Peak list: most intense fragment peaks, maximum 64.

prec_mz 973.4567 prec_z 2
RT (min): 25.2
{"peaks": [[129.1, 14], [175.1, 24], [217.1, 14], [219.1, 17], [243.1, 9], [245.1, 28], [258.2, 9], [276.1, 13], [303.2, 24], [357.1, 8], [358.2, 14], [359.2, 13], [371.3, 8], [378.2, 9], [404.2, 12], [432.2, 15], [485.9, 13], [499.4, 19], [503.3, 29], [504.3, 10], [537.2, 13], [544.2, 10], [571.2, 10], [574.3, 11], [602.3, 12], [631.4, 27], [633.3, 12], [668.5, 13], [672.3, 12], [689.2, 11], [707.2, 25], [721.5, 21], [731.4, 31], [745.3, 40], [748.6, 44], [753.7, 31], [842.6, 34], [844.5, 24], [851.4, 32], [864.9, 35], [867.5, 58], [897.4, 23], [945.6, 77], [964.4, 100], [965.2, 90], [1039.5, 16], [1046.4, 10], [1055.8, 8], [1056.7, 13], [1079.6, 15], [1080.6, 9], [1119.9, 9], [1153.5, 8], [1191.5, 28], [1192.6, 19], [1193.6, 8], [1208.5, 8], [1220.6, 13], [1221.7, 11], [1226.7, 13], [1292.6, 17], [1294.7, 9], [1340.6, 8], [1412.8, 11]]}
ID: IMLFTNEDDPHGRDSAK [confident, 99%]
Mods: none
Chemical formula: C82H128N24O29S
Calculated mass: 1944.9000 Da
Precursor error: -0.6 ppm
Matched intensity: 24%
Cleavages seen: 8 of 16
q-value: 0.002
Source protein: X-ray repair cross-complementing protein 6 (Xrcc6, P23475)
Residues: 164-180
Observed mass: 1944.899 Da
Order not fixed by the main ion series: I1-M2, E7-D9, P10-H11, G12-S15, A16-K17
Fragment assignments:
129.1	y1-H2O
217.1	a2
245.1	b2
358.2	b3
633.3	y6
721.5	y13^2
842.6	y15-H2O^2
851.4	y15^2
864.9	b15^2
867.5	y8
1079.6	b9
1080.6	b9 13C
1208.5	y11-H2O
1226.7	y11
1340.6	y12

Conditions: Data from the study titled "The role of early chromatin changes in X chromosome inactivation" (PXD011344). In terms of species, the sample is from Mus musculus. Conditions of this sample: strain: TX1072 female embryonic stem cell line or derived clone; material: embryonic stem cell nuclear extract; extract: anti-FLAG immunoprecipitation, on-bead digest. Proteins were cut into peptides with trypsin. Mass spectrometer Orbitrap Fusion, fragmentation HCD. Fragment tolerance: 0.5 m/z.